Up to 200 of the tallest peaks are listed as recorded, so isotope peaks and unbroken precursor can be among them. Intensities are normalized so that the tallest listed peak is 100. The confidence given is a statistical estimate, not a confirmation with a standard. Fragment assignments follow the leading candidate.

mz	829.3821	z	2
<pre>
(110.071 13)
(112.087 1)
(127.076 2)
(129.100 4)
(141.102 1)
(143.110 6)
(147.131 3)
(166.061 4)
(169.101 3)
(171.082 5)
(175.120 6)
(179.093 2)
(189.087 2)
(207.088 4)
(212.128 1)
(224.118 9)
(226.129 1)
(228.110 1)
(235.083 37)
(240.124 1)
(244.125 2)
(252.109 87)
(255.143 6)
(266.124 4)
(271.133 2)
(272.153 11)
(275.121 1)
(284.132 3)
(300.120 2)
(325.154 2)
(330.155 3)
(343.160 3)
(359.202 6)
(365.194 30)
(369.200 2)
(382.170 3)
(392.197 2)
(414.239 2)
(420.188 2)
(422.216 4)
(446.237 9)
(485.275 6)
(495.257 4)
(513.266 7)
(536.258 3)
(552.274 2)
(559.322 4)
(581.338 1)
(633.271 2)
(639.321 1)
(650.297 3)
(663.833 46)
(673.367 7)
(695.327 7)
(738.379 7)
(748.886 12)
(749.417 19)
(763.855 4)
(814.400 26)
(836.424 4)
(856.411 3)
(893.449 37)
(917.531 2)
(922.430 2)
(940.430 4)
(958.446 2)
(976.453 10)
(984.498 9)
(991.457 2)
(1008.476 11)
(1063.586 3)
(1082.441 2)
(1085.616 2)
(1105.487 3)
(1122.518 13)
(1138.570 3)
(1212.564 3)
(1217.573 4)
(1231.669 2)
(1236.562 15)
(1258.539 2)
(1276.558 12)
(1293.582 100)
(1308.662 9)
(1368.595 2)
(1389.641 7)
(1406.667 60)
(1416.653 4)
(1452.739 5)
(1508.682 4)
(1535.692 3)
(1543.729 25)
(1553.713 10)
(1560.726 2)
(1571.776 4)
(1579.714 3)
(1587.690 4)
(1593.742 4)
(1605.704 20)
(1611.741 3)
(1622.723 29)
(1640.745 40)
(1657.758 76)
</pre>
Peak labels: 175.120 -> y1, 359.202 -> y3, 446.237 -> y4, 559.322 -> y5, 673.367 -> y6, 836.424 -> y7, 893.449 -> y8, 1008.476 -> y9, 1122.518 -> y10, 1236.562 -> y11, 1293.582 -> y12, 1406.667 -> y13, 1543.729 -> y14, 252.109 -> b2, 365.194 -> b3, 422.216 -> b4, 536.258 -> b5, 650.297 -> b6, 255.143 -> y2-NH3, 991.457 -> y9-NH3, 1105.487 -> y10-NH3, 1276.558 -> y12-NH3, 1389.641 -> y13-NH3, 695.327 -> y13-NH3++, 763.855 -> y14-NH3++, 235.083 -> b2-NH3, 633.271 -> b6-NH3, 1368.595 -> b13-H2O, 224.118 -> a2, 110.071 -> immonium H, 112.087 -> immonium R-NH3
ID: NHLGNNDGYNLSSPR
Confidence in the match: 99%
Other possibilities: none
Mods: none; Theoretical neutral mass: 1656.7604 Da; Explained intensity: 52%; Residues whose order the peaks leave open: S13-P14

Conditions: The peptides result from digestion with trypsin.